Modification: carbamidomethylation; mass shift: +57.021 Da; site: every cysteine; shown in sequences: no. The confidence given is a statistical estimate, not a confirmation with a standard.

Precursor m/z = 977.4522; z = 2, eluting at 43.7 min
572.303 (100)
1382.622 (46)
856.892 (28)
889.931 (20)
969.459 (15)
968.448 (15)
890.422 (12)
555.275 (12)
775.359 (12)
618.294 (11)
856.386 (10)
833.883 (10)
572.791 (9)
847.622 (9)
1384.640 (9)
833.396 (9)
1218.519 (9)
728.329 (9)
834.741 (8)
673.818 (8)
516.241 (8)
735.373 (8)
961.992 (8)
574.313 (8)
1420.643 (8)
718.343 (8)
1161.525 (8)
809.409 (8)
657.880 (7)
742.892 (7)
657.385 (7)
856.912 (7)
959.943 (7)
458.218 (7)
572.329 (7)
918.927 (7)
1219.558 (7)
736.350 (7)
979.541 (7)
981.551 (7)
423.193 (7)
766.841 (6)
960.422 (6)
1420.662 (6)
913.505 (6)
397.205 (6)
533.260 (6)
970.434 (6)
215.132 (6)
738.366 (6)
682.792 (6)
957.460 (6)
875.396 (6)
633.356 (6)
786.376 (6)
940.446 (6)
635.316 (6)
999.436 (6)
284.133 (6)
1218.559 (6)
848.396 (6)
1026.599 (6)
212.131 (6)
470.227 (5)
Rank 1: EIYQTTGATNFAEMYSK (99%)
PTMs: none; Elemental formula: C86H128N20O30S; Monoisotopic mass: 1952.8826 Da; Explained intensity: 15%; Bonds covered: 7 of 16; From protein: Geranylfarnesyl diphosphate synthase (NEF87_003780, A0ABY6HVQ8); Location: 306-322; Taxon: Candidatus Lokiarchaeum; Observed mass: 1952.890 Da
Ions assigned: 397.205 -> y3, 728.329 -> y6, 875.396 -> y7, 1161.525 -> y10, 1420.643 -> y13, 856.386 -> y15 2+, 736.350 -> b6, 516.241 -> b4-H2O, 718.343 -> b6-H2O, 775.359 -> b7-H2O, 968.448 -> precursor-H2O 2+

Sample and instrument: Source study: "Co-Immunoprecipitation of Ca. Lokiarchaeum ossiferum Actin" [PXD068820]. Sample: Candidatus Lokiarchaeum ossiferum. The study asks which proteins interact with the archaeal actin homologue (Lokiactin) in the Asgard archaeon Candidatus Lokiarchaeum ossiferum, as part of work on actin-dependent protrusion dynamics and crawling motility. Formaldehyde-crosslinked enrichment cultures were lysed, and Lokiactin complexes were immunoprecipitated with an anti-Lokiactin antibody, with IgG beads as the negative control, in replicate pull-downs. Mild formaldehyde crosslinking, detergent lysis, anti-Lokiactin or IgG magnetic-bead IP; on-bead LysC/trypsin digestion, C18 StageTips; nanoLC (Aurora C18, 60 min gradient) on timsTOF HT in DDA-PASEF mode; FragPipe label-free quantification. Protease: trypsin. Acquisition was done on timsTOF HT.